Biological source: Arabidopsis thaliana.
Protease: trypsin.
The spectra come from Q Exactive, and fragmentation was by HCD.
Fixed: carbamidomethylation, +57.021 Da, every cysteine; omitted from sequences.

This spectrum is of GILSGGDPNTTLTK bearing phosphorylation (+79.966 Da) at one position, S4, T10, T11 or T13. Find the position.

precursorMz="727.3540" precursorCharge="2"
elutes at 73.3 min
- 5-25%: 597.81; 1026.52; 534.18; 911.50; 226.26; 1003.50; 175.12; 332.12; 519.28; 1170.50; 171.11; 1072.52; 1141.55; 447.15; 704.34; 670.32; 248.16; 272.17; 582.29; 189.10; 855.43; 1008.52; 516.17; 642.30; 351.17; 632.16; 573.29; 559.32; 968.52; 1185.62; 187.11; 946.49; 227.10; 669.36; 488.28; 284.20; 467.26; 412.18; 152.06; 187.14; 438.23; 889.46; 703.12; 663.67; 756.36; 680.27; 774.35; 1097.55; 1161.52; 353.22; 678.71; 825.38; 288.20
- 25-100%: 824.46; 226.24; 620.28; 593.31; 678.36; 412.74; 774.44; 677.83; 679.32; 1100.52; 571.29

The modification resides on S4; written in full, GILS(+79.97)GGDPNTTLTK. Localization to S4 is in line with y7 at 774.44, y9 at 946.49 and y10 at 1003.50; localization to T10 is not. When tested against y7 at 774.44, y9 at 946.49 and y10 at 1003.50, the placement at S4 holds and the placement at T11 does not. Modification at S4 explains y2 at 248.16, y7 at 774.44 and y10 at 1003.50; modification at T13 does not.

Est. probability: 99%
Identified fragments: 248.16 -> y2 +TK | 774.44 -> y7 | 889.46 -> y8 +D | 946.49 -> y9 +G | 1003.50 -> y10 +G | 1170.50 -> y11 +S(+79.97) | 642.30 -> y12^2+ +L | 171.11 -> b2 +GI | 284.20 -> b3 +L | 680.27 -> b7 | 1072.52 -> y11-H3PO4 | 1185.62 -> y12-H3PO4 | 593.31 -> y12-H3PO4^2+ | 353.22 -> b4-H3PO4 | 467.26 -> b6-H3PO4 | 582.29 -> b7-H3PO4 | 678.36 -> precursor-H3PO4^2+